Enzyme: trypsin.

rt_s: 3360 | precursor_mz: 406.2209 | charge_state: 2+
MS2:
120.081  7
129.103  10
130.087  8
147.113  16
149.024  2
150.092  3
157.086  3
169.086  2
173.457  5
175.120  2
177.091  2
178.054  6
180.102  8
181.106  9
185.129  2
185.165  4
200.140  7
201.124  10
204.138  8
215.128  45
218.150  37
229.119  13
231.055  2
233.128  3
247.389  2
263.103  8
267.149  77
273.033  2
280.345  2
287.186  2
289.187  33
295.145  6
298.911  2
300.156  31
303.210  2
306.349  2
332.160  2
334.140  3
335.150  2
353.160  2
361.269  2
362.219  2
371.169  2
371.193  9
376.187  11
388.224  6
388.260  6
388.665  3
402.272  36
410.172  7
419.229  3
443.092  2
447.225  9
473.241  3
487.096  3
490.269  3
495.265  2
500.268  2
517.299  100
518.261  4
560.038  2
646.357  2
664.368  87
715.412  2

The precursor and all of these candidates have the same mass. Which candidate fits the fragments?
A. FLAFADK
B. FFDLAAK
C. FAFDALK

Pick B, FFDLAAK. Number of matched b and y ions: 2 for A, 8 for B and 2 for C.

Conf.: 99%
Peak labels:
120.081,immonium F
129.103,y1-H2O+
130.087,y1-NH3+
147.113,y1+
185.129,int LA
200.140,y2-H2O+
201.124,y2-NH3+
218.150,y2+
229.119,int DL
263.103,int FD
267.149,a2+
289.187,y3+
295.145,b2+
300.156,int DLA
371.193,int DLAA
376.187,int FDL
402.272,y4+
410.172,b3+
447.225,int FDLA
500.268,y5-NH3+
517.299,y5+
646.357,y6-H2O+
664.368,y6+